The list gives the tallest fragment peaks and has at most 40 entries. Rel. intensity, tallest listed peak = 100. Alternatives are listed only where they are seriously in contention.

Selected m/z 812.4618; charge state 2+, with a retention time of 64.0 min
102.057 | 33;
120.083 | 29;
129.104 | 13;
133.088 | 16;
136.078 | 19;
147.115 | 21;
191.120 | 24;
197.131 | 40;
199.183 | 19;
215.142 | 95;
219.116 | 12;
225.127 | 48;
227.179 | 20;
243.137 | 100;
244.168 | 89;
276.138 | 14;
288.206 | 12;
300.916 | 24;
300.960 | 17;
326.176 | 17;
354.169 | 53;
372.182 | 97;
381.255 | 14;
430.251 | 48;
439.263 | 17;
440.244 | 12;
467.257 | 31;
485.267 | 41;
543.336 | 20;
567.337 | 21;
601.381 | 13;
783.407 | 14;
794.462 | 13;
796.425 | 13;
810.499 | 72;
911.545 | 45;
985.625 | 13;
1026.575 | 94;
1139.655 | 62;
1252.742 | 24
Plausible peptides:
1. ELELLDTPGILWPK | high
Molecular formula: C77H122N16O22 | Theoretical neutral mass: 1622.8920 Da | Precursor error: +10.5 ppm | Bonds covered: 10 of 13 | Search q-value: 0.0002 | Measured neutral mass: 1622.909 Da
Labelled peaks: 147.115 is y1 +K, 244.168 is y2 +P, 430.251 is y3 +W, 543.336 is y4 +L, 810.499 is y7 +PGI, 911.545 is y8 +T, 1026.575 is y9 +D, 1139.655 is y10 +L, 1252.742 is y11 +L, 243.137 is b2 +EL, 372.182 is b3 +E, 485.267 is b4 +L, 129.104 is y1-H2O, 225.127 is b2-H2O, 354.169 is b3-H2O, 467.257 is b4-H2O, 796.425 is b7-H2O, 102.057 is a1, 215.142 is a2, 199.183 is int(LL-CO), 227.179 is int(LL), 381.255 is int(PGIL), 567.337 is int(PGILW)

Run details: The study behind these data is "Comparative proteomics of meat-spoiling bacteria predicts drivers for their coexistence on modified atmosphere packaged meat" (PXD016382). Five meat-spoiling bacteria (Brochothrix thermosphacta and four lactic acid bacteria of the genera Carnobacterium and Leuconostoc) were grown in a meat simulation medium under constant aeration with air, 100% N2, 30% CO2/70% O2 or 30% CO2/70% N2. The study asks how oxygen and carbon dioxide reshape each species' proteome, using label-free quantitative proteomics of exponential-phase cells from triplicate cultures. The sample: material: bacterial cells; medium: meat simulation medium; time: exponential growth phase. The sample was digested using trypsin. Fragmentation by HCD; spectra measured on Q Exactive HF-X.